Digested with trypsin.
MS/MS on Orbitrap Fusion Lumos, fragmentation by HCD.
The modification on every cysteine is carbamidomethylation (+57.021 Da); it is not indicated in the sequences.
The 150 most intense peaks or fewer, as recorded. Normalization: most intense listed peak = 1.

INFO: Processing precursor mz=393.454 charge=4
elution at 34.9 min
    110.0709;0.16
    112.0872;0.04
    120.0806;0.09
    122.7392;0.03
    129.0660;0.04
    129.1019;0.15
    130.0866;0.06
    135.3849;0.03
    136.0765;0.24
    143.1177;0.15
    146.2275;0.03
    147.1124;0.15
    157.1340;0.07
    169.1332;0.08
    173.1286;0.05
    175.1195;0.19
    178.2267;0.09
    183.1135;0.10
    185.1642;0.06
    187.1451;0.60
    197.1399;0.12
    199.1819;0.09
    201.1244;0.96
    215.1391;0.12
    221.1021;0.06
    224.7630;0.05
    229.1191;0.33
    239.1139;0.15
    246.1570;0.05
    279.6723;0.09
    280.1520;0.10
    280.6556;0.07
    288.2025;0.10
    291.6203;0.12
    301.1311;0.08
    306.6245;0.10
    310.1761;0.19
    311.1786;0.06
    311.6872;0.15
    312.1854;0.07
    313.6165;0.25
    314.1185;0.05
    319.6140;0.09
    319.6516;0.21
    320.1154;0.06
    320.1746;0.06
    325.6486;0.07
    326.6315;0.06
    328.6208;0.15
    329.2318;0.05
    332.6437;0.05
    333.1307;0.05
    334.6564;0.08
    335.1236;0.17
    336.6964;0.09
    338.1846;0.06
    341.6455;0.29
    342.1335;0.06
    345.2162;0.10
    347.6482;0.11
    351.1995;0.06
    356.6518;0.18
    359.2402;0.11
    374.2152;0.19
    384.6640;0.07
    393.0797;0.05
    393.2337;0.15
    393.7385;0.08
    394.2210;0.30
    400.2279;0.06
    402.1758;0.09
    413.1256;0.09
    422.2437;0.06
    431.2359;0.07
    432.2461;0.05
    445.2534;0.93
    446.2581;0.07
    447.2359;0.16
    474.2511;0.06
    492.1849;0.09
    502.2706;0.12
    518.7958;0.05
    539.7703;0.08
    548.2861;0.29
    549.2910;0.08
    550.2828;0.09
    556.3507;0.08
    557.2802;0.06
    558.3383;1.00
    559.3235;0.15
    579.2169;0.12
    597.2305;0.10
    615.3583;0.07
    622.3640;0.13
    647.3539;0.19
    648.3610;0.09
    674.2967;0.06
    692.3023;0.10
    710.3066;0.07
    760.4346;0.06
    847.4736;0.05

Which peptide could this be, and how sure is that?
TLEQHDSIVTHYK (near certain, 99%)

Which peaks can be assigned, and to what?
- 110.0709: immonium H
- 129.1019: y1-H2O
- 130.0866: y1-NH3
- 136.0765: immonium Y
- 147.1124: y1
- 187.1451: a2
- 215.1391: b2
- 310.1761: y2
- 311.1786: y2 M+1
- 447.2359: y3
- 548.2861: y4
- 549.2910: y4 M+1
- 550.2828: y9++
- 647.3539: y5
- 648.3610: y5 M+1
- 760.4346: y6
- 847.4736: y7

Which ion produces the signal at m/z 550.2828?
The signal at m/z 550.2828 is annotated y9++: the last 9 residues (HDSIVTHYK), charge 2+.